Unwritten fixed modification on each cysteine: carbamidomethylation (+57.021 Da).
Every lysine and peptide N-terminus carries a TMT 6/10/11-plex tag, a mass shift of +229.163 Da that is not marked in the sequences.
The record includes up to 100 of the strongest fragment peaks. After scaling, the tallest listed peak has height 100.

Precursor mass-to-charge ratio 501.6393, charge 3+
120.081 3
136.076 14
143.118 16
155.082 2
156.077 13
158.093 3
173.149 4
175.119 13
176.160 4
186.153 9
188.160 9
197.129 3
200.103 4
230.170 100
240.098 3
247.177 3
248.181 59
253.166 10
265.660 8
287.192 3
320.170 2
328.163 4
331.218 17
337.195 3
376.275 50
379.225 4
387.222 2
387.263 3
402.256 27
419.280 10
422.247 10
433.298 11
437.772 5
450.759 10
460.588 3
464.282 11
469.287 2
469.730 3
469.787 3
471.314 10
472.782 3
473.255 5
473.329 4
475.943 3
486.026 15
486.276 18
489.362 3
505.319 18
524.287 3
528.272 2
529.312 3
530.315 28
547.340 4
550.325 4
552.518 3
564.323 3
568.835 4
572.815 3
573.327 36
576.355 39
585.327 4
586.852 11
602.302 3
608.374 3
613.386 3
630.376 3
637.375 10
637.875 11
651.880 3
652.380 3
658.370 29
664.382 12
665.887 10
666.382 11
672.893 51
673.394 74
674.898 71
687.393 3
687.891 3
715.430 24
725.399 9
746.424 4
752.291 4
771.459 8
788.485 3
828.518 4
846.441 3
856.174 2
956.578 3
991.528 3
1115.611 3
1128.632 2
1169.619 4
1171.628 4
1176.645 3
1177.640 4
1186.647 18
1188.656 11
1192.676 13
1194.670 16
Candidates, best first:
1. TAQQLRAEK (almost certain)
PTMs: only the fixed ones
Error: -1.4 ppm
Bonds covered: 8 of 8
From protein: Nuclear mitotic apparatus protein 1 (NUMA1, Q14980)
Neutral mass: 1501.896 Da
Assigned peaks: tag ion = 230.170, y1 = 376.275, y3 = 576.355, b4 = 658.370, b3 = 530.315, b2 = 402.256, y4-NH3 = 715.430, y2 = 505.319, b1 = 331.218, b6^2 = 464.282, y8^2 = 586.852, y2^2 = 253.166, b5 = 771.459, y5-NH3 = 828.518, internal AQQ = 328.163, a4 = 630.376, b8^2 = 564.323, y6-NH3 = 956.578, internal QLRA = 469.287

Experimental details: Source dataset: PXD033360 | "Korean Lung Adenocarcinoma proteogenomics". In terms of species, the sample is from Homo sapiens. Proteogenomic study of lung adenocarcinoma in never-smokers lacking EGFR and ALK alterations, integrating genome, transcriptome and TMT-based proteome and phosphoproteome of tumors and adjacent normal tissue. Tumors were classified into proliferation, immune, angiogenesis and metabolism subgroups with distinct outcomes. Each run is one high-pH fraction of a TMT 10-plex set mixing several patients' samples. enzyme=trypsin. The instrument was Q Exactive, and the fragmentation method was HCD.